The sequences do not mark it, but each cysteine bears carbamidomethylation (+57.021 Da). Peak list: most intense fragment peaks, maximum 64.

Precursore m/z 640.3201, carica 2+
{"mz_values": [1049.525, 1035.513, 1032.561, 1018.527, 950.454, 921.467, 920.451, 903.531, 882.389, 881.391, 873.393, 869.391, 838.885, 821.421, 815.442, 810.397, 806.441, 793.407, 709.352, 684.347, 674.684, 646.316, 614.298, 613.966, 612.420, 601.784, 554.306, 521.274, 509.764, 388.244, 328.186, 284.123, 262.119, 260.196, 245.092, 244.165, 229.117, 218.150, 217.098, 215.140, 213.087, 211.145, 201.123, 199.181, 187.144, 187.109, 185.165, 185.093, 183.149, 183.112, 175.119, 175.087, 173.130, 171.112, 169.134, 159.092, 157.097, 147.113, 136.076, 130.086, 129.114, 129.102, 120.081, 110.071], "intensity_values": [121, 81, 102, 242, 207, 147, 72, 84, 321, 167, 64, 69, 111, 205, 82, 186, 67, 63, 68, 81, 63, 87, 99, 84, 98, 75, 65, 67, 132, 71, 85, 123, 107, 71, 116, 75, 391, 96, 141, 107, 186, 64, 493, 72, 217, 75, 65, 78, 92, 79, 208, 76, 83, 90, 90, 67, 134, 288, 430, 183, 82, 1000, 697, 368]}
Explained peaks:
mz,ion
120.081,imm F
129.102,y1-H2O
130.086,y1-NH3
147.113,y1
159.092,imm W
201.123,y2-NH3
218.150,y2
245.092,b2-NH3
262.119,b2
284.123,int(PDA)
509.764,y9^2
521.274,y4
806.441,y7
921.467,y8
1018.527,y9
Peptide: FNPDATIW[Oxidation]TAK, 0.75
Neutral mass: 1278.626 Da

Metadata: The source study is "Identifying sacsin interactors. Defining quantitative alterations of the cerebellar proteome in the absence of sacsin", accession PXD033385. Species listed for the study: Homo sapiens and Mus musculus. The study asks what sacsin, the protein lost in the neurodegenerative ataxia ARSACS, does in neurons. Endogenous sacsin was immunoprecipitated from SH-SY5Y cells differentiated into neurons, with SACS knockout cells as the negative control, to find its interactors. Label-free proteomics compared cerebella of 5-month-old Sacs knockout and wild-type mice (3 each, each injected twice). The sample: strain: C57BL/6; material: cerebellum; genotype: Sacs knockout; extract: whole tissue lysate (8 M urea); method: Orbitrap Exploris 480. The digestion used trypsin. The peptide ions were fragmented by HCD.